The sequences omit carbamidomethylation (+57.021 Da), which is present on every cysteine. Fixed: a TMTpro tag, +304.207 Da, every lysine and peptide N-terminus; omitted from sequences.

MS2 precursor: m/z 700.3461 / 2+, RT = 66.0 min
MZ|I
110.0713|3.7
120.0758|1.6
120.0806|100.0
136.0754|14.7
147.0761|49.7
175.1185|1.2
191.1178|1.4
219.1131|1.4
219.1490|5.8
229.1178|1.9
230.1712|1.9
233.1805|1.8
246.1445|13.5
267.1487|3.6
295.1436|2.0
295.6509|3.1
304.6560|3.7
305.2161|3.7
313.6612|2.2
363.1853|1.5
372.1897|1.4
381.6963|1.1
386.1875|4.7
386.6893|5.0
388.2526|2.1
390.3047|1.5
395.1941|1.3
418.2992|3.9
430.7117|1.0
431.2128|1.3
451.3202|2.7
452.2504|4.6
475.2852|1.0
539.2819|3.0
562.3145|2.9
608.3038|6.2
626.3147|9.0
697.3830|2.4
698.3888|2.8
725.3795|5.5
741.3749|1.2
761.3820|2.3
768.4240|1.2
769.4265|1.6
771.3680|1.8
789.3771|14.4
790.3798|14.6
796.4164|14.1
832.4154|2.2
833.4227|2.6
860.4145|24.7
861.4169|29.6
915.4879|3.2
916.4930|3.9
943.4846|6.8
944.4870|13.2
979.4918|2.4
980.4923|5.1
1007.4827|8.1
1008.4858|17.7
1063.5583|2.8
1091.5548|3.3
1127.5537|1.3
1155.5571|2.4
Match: M(+15.99)SSYAFFVQ
Reliability: 99%
Close rivals: -
Mods: oxidation on M1
Elemental formula: C59[13C]7H95N11[15N]2O18S
Calculated mass: 1398.6814 Da
Precursor error: -2.7 ppm
Bonds covered: 8 of 8
Neutral mass: 1398.678 Da
Peptide ends: one end was not made by the enzyme
Peak annotations:
ion	m/z
y1	147.0761
y2	246.1445
y7	861.4169
b1	452.2504
b2	539.2819
b3	626.3147
b4	789.3771
b5	860.4145
b6	1007.4827
y2-17	229.1178
b2-64	475.2852
b3-64	562.3145
b3-18	608.3038
b4-64	725.3795
b4-18	771.3680
b5-64	796.4164
b6-64	943.4846
a4	761.3820
a5	832.4154
a6	979.4918
int. AF-28	191.1178
int. AF	219.1131
int. FF-28	267.1487
int. FF	295.1436
F immonium	120.0806
Y immonium	136.0754
cleaved tag	305.2161
b4 13C	790.3798

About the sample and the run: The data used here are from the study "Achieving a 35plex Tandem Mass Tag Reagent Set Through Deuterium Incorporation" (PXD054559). The sample comes from Homo sapiens. Experimental condition: material: cells. The protease here was trypsin. The technique used to fragment the peptides was HCD.